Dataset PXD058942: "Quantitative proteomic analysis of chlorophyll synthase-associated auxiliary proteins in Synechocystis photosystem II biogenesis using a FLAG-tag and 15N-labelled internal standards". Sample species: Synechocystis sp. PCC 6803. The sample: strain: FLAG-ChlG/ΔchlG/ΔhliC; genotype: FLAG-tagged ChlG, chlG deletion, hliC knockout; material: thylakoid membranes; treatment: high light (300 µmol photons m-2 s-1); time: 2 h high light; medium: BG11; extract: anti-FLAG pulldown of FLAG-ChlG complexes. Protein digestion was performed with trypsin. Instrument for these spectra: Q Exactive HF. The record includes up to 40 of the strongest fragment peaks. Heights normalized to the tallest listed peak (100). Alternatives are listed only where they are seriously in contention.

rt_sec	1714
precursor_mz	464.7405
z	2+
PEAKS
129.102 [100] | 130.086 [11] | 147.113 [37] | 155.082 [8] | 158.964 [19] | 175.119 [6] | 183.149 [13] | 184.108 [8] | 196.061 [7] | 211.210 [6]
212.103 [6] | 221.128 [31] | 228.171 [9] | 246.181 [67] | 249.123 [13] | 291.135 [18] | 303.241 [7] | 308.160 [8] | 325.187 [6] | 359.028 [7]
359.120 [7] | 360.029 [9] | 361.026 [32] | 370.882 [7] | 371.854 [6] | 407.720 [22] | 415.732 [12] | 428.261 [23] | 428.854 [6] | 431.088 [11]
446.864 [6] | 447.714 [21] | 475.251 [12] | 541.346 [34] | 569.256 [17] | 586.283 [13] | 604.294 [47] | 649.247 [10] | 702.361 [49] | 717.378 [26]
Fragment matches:
147.113  y1
246.181  y2
475.251  y4
604.294  y5
717.378  y6
407.720  y7^2
212.103  b2
325.187  b3
129.102  y1-H2O
130.086  y1-NH3
228.171  y2-H2O
586.283  y5-H2O
308.160  b3-NH3
184.108  a2
359.120  int END
569.256  int PLEND
Suggested sequence: NPLENDVK
Reliability: very strong
Modifications: none; Elemental formula: C39H65N11O15; Matched intensity: 52%; Backbone bonds with an ion: 6 of 7; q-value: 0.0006; Protein's organism: Synechocystis sp.; Order taken from the database: N5-D6